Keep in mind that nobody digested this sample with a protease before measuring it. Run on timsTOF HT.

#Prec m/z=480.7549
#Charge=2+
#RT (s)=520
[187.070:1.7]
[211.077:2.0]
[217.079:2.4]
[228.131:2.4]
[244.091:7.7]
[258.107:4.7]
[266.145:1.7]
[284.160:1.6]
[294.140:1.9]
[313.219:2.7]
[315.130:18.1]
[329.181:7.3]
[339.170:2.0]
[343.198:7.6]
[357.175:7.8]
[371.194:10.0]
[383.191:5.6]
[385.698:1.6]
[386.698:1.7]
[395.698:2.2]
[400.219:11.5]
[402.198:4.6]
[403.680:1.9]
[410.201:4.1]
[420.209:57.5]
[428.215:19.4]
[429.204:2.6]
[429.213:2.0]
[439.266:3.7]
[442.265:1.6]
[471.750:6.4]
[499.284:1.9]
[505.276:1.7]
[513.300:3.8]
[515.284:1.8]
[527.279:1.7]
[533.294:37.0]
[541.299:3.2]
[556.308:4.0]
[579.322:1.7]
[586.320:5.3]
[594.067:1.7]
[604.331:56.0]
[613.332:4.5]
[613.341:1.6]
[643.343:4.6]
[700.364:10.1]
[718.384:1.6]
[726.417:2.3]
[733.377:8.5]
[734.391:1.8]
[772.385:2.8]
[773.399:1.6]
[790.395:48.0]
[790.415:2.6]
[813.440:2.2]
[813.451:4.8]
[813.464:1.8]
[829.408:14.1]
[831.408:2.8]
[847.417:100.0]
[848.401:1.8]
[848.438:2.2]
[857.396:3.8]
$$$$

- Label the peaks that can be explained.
  187.070: int. GE | 217.079: y2-H2O | 258.107: int. GEA | 315.130: int. GGEA | 329.181: a4 | 339.170: b4-H2O | 357.175: b4 | 371.194: int. GEAI | 386.698: y8-H2O^2 | 395.698: y8^2 | 400.219: a5 | 402.198: y4-H2O | 410.201: b5-H2O | 420.209: y4 | 428.215: b5 | 442.265: int. EAIK | 471.750: precursor-H2O^2 | 515.284: y5-H2O | 533.294: y5 | 541.299: b6 | 586.320: y6-H2O | 604.331: y6 | 726.417: b8 | 733.377: y7 | 772.385: y8-H2O | 790.395: y8 | 813.451: b9 | 829.408: y9-H2O | 847.417: y9

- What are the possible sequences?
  {"LGGEAIKGSE": "very strong"}